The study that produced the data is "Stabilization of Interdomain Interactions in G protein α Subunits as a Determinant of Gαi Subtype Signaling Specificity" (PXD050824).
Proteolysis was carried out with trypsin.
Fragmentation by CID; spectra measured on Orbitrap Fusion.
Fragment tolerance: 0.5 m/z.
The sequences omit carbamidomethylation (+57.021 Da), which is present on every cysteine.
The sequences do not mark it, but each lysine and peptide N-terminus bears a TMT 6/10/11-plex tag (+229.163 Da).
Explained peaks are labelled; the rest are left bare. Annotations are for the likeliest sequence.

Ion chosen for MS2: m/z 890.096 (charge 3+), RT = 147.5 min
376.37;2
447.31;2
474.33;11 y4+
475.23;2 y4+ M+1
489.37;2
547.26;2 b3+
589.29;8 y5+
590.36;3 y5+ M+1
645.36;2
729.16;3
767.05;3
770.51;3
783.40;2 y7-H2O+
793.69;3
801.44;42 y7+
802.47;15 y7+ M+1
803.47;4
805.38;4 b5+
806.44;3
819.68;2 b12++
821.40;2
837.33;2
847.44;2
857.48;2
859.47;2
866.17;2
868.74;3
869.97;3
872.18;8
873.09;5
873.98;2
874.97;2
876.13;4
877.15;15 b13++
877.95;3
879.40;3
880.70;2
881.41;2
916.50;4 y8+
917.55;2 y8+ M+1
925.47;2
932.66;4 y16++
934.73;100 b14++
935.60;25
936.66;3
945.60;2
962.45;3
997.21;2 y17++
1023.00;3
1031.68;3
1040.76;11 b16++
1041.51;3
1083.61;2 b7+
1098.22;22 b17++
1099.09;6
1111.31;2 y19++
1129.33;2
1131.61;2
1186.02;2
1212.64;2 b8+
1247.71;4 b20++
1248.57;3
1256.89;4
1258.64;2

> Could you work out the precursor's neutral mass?
The value is 2667.266 Da, the product of (m/z − 1.00728) and 3.

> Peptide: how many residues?
Number of residues: 21.

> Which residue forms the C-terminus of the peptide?
The residue is arginine (R).

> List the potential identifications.
1) AFVEEMFEAVRVDDPDDLGER (secure)

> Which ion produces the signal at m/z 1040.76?
That peak, m/z 1040.76, is b16++: the first 16 residues (AFVEEMFEAVRVDDPD), charge 2+.

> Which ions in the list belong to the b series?
b3, b5, b7, b8, b12, b13, b14, b16, b17 and b20.

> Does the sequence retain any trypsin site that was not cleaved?
1, C-terminal to R11.